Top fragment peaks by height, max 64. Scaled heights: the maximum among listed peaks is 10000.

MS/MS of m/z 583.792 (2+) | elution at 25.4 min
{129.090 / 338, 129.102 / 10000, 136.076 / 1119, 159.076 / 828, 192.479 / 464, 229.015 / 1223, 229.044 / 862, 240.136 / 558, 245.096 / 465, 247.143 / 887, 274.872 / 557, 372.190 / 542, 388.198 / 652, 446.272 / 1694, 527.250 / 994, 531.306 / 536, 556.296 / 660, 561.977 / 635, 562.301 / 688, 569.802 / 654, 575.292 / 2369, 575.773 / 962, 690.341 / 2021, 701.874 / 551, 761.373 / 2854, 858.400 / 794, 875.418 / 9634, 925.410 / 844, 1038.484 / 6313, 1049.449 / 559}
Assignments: {"imm. Y": 136.076, "y7-H2O++": 372.190, "b3-H2O": 388.198, "y4": 446.272, "y6": 690.341, "y7": 761.373, "y8-NH3": 858.400, "y8": 875.418, "y9": 1038.484}
Sequence: KYNADEARSL [high]
Modifications: none
Explained intensity: 50%
Bonds covered: 5 of 9
Precursor neutral mass: 1165.569 Da
Residues the ladder does not order: D5-E6, A7-L10

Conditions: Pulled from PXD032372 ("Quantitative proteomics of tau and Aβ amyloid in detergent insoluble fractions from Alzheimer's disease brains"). Source organism: Homo sapiens. Sample conditions: material: frontal cortex; clinical group: Alzheimer's disease. The digesting enzyme was Lys-N. Instrument: Orbitrap Eclipse; fragmentation: HCD.